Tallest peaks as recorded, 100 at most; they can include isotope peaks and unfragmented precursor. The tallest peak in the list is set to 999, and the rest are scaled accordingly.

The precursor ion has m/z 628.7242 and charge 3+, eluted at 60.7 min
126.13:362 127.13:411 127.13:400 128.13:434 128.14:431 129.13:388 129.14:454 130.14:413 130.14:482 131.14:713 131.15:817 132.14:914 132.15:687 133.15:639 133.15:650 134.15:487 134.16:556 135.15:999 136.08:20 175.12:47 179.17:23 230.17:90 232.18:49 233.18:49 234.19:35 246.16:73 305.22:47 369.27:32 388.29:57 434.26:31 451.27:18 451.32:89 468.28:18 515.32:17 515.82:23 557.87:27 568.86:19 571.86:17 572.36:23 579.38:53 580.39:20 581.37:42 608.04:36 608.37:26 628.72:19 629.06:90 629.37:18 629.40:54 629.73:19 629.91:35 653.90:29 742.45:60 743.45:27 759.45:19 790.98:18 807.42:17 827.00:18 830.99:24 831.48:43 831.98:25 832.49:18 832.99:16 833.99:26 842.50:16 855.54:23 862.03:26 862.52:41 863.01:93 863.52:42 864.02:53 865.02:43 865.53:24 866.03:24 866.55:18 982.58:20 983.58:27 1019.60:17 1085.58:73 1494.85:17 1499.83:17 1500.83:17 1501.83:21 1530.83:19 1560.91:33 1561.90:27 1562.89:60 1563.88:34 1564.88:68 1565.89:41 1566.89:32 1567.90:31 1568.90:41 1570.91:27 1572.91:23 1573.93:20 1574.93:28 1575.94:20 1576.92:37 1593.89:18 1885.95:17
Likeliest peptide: [+304.2071]-EK[+304.2071]YLYQK[+304.2071]
Probability correct: 90%
Runners-up: none in contention
PTMs: a TMTpro tag on the N-terminus, a TMTpro tag on K2 and a TMTpro tag on K7
Chemical formula: C70[13C]21H145N13[15N]6O22
Monoisotopic mass: 1883.1338 Da
Matched intensity: 82%
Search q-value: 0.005
From protein: Pescadillo homolog (Pes1, Q9EQ61)
Location: 540-546
Species: Mus musculus
Observed mass: 1883.151 Da
Residues the ladder does not order: K2-Y3
Fragment ions: 126.13 tag reporter, 127.13 tag reporter, 127.13 tag reporter, 128.13 tag reporter, 128.14 tag reporter, 129.13 tag reporter, 129.14 tag reporter, 130.14 tag reporter, 130.14 tag reporter, 131.14 tag reporter, 131.15 tag reporter, 132.14 tag reporter, 132.15 tag reporter, 133.15 tag reporter, 133.15 tag reporter, 134.15 tag reporter, 134.16 tag reporter, 135.15 tag reporter, 136.08 imm Y, 305.22 cleaved tag, 434.26 b1, 451.32 y1, 515.32 b3 2+, 571.86 b4 2+, 572.36 b4 2+ iso1, 579.38 y2, 580.39 y2 iso1, 628.72 p 3+, 742.45 y3, 743.45 y3 iso1, 855.54 y4

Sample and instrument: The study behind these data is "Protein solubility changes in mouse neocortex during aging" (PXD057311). The sample originates from Mus musculus. The peptides result from digestion with trypsin. Instrument = Orbitrap Exploris 480; fragmentation = HCD.